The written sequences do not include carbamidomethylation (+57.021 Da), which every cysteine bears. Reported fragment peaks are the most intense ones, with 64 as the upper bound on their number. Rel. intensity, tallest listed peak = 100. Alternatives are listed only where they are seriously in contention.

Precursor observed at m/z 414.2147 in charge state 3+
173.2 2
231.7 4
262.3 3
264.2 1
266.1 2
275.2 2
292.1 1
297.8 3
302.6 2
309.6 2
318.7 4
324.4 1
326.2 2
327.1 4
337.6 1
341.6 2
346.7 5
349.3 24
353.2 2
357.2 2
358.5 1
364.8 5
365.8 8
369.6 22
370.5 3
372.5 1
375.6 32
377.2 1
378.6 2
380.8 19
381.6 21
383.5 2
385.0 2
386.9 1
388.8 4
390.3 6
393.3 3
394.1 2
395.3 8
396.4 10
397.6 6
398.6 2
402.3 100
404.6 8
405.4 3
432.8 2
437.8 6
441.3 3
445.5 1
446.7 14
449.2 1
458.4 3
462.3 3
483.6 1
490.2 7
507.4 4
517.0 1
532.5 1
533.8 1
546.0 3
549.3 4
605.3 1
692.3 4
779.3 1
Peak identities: y2 262.3, y3 349.3, y4 462.3, y5 549.3, y5^2 275.2, y6^2 318.7, y7^2 375.6, b6 692.3, b6^2 346.7, b7^2 390.3, b8^2 446.7, b9^2 490.2, y9-H3PO4^2 458.4, b6-H3PO4^2 297.8, b9-H3PO4^2 441.3
Possible peptides:
1) KVPS(+79.97)LSSLSSR	0.90
2) KVPSLS(+79.97)SLSSR	0.10
Modifications: phosphorylation on S4
Monoisotopic mass: 1239.6224 Da
Precursor error: -0.1 ppm
Neutral mass: 1239.622 Da
Residues whose order the peaks leave open: K1-S4, S10-R11

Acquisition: Sample from Arabidopsis thaliana. Conditions of this sample: material: guard cell protoplasts; extract: phosphopeptides (HAMMOC enrichment). The protease here was trypsin. Spectrometer: LTQ Orbitrap. Fragment tolerance: 0.5 m/z.